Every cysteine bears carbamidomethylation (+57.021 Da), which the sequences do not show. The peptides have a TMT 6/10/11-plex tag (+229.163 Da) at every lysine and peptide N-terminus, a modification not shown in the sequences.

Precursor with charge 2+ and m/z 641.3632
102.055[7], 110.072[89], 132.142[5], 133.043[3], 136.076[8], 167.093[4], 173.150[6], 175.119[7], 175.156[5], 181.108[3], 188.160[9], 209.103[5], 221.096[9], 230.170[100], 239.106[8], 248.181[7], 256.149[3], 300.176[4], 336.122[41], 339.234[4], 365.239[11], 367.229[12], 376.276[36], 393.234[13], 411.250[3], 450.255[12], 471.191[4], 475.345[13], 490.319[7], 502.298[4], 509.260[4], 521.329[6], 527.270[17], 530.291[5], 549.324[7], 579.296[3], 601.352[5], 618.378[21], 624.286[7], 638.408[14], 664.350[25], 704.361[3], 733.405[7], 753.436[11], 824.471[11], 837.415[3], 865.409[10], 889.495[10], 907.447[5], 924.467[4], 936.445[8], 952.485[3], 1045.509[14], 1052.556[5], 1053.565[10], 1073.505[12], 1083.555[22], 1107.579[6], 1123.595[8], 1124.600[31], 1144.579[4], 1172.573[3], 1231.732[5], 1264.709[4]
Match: YGVDQNK
Confidence: firm
Mods: only the fixed ones; Calculated monoisotopic mass: 1280.7130 Da; Cleavages seen: 6 of 6; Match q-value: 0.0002; Protein match: Type II NADH:quinone oxidoreductase (SAV0941, Q99VE0); Position in protein: 188-194; Residues the ladder does not order: none
Peak assignments:
- 376.276: y_1
- 490.319: y_2
- 618.378: y_3
- 733.405: y_4
- 889.495: y_6
- 393.234: b_1
- 450.255: b_2
- 549.324: b_3
- 664.350: b_4
- 601.352: y_3-NH3
- 365.239: a_1
- 521.329: a_3
- 136.076: immonium Y
- 230.170: cleaved tag

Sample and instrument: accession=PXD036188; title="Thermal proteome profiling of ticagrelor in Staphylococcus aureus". The specimen is from Staphylococcus aureus. The sample: tmt mix: ticagrelor doses and temperatures (2D thermal proteome profiling). Digestion enzyme: trypsin. For these measurements the instrument was Q Exactive.